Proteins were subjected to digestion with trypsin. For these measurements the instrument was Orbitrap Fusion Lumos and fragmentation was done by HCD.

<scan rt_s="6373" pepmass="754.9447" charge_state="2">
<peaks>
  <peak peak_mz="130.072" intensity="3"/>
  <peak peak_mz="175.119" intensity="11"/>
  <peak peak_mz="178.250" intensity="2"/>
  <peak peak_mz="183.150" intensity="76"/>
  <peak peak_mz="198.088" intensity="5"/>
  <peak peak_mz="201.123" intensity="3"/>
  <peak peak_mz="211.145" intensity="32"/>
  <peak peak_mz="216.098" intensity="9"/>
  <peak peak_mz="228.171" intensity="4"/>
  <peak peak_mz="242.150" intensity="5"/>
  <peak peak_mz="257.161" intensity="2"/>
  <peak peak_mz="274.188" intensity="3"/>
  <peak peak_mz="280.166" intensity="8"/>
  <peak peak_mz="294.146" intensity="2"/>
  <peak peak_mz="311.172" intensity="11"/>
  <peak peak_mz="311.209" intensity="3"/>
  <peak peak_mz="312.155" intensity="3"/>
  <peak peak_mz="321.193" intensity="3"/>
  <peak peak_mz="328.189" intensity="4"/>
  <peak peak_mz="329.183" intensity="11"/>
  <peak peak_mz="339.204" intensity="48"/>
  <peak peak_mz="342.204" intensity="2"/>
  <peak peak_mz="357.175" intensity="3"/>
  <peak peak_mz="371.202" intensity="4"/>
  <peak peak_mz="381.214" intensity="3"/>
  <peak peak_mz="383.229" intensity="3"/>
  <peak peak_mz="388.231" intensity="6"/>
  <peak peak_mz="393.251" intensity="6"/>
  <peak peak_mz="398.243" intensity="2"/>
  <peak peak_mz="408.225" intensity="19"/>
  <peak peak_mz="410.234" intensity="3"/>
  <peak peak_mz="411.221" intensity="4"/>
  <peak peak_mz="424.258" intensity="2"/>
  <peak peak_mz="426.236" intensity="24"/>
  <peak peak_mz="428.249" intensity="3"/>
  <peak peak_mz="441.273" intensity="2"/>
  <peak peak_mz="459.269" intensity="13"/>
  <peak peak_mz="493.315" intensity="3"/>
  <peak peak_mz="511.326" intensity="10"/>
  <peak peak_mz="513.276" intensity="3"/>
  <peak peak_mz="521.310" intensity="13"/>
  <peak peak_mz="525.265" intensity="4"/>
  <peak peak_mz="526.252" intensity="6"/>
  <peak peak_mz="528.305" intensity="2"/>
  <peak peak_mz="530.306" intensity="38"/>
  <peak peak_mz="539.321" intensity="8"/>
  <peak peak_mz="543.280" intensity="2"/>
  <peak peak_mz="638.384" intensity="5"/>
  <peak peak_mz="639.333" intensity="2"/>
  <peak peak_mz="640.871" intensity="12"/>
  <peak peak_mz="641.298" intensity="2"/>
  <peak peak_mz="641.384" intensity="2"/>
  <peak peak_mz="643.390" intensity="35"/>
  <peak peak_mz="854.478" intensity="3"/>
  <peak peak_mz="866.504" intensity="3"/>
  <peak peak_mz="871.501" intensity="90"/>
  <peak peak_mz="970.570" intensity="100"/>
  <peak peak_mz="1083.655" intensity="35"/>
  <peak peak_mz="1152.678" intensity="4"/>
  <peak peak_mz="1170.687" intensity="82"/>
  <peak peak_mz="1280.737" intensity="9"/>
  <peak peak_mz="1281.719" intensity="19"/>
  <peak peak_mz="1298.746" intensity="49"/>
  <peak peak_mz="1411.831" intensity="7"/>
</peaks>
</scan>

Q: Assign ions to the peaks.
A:
  175.119 y_1 +R
  274.188 y_2 +V
  388.231 y_3 +N
  459.269 y_4 +A
  530.306 y_5 +A
  643.390 y_6 +I
  871.501 y_8 +DL
  970.570 y_9 +V
  1083.655 y_10 +L
  1170.687 y_11 +S
  1298.746 y_12 +Q
  1411.831 y_13 +I
  211.145 b_2 +PI
  339.204 b_3 +Q
  426.236 b_4 +S
  539.321 b_5 +L
  638.384 b_6 +V
  866.504 b_8 +DL
  257.161 y_2-NH3
  371.202 y_3-NH3
  513.276 y_5-NH3
  854.478 y_8-NH3
  1152.678 y_11-H2O
  1280.737 y_12-H2O
  1281.719 y_12-NH3
  640.871 y_12-H2O++
  321.193 b_3-H2O
  408.225 b_4-H2O
  521.310 b_5-H2O
  183.150 a_2
  311.209 a_3
  398.243 a_4
  511.326 a_5
  198.088 int QS-H2O
  201.123 int SL
  216.098 int QS
  242.150 int IQ
  311.172 int IQS-H2O
  328.189 int LVD
  329.183 int IQS
  342.204 int DLI
  428.249 int QSLV
  441.273 int LVDL

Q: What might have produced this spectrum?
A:
1. PIQSLVDLIAANVR (prob. 99%)

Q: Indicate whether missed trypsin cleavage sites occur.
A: Zero.

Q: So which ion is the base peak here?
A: The ion y_9 accounts for m/z 970.570: the last 9 residues (VDLIAANVR), charge 1+.